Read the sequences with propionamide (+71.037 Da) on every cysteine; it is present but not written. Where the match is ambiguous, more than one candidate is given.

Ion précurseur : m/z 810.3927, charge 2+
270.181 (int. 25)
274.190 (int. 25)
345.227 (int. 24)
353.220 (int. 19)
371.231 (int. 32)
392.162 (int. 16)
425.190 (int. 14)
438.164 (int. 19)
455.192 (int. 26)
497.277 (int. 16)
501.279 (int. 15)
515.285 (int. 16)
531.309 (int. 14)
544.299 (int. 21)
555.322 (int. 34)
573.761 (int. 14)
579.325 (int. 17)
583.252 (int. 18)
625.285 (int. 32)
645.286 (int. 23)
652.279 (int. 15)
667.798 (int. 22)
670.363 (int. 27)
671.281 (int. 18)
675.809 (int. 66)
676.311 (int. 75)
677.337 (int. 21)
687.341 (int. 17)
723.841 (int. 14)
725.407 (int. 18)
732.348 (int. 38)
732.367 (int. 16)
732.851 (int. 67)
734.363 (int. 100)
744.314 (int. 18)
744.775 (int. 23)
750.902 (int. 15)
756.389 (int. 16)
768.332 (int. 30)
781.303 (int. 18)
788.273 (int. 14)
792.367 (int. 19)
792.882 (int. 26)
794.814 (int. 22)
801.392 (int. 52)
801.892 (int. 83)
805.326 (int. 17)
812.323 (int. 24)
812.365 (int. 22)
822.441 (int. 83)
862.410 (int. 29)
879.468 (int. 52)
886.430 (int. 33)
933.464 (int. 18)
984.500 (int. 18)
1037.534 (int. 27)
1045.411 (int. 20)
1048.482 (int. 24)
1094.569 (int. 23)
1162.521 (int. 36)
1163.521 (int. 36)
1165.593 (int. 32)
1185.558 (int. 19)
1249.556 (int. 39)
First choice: GVLTSGGDAQGM(ox)NAAVR (confidence 99%)
Chemical formula: C64H110N22O25S; Calculated mass: 1618.7733 Da; Matched intensity: 54%; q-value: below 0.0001; Neutral mass: 1618.771 Da; Peptide ends: one end was not made by the enzyme
Fragment matches: 734.363 = y7+, 801.892 = parent-NH3++, 676.311 = y14++ M+1, 732.851 = y15++ M+1, 675.809 = y14++, 801.392 = parent-H2O++, 1249.556 = y13+, 732.348 = y15++, 1163.521 = y12+ M+1, 1162.521 = y12+, 886.430 = b10+, 371.231 = b4+, 625.285 = y13++, 862.410 = y8+, 670.363 = y7-CH4SO+, 274.190 = y2+, 270.181 = b3+, 345.227 = y3+, 1048.482 = y10+, 677.337 = y6+, 353.220 = b4-H2O+, 1185.558 = y13-CH4SO+, 933.464 = y9+, 687.341 = b8+, 515.285 = b6+, 497.277 = b6-H2O+, 723.841 = y15-NH3++

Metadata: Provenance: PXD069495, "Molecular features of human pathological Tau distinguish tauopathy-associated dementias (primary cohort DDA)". The sample was taken from Homo sapiens. Recorded for this sample: material: cerebral cortex; clinical group: chronic traumatic encephalopathy; extract: sarkosyl-insoluble fraction. Proteins were digested with trypsin. Instrument used: timsTOF Pro.